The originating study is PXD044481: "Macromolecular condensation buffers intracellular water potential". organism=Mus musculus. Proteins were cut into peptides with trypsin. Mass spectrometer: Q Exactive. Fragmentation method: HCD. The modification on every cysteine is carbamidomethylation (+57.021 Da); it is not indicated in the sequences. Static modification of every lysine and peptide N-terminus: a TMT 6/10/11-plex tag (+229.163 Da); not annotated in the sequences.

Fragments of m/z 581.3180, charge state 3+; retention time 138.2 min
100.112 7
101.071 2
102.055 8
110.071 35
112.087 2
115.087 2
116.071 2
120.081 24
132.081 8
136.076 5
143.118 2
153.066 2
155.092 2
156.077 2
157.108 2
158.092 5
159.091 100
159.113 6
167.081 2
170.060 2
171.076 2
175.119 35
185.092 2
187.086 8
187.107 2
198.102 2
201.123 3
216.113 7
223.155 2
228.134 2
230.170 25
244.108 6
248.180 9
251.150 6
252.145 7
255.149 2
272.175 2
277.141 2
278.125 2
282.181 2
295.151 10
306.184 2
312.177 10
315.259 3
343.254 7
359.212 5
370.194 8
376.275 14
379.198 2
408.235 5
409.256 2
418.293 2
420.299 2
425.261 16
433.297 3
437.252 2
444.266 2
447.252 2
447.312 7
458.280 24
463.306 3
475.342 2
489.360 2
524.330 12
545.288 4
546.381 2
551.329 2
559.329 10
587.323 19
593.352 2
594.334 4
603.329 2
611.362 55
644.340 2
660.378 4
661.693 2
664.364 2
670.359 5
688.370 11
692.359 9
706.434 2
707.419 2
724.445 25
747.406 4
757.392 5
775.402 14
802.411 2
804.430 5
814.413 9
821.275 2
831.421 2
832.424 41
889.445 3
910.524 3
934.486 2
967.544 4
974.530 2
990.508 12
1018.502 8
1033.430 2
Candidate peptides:
- LDETSGWLSVLHR, 99%
Modified residues: only the fixed ones
Error: -2.3 ppm
Bonds covered: 12 of 12
Ions assigned:
- 102.055: E immonium
- 110.071: H immonium
- 112.087: R-NH3 immonium
- 157.108: y1-H2O
- 158.092: y1-NH3
- 159.091: W immonium
- 159.113: internal-SV-CO
- 175.119: y1
- 187.107: internal-SV
- 201.123: internal-LS
- 216.113: internal-GW-CO
- 223.155: internal-LH-CO
- 230.170: intact tag
- 244.108: internal-GW
- 251.150: internal-LH
- 295.151: y2-NH3
- 306.184: y5²⁺
- 312.177: y2
- 315.259: a1
- 343.254: b1
- 408.235: y3-NH3
- 425.261: y3
- 437.252: internal-SVLH
- 447.252: y7-NH3²⁺
- 458.280: b2
- 524.330: y4
- 559.329: a3
- 587.323: b3
- 593.352: y5-H2O
- 594.334: y5-NH3
- 611.362: y5
- 660.378: a4
- 670.359: b4-H2O
- 688.370: b4
- 706.434: y6-H2O
- 707.419: y6-NH3
- 724.445: y6
- 747.406: a5
- 757.392: b5-H2O
- 775.402: b5
- 804.430: a6
- 814.413: b6-H2O
- 832.424: b6
- 910.524: y7
- 967.544: y8
- 990.508: a7
- 1018.502: b7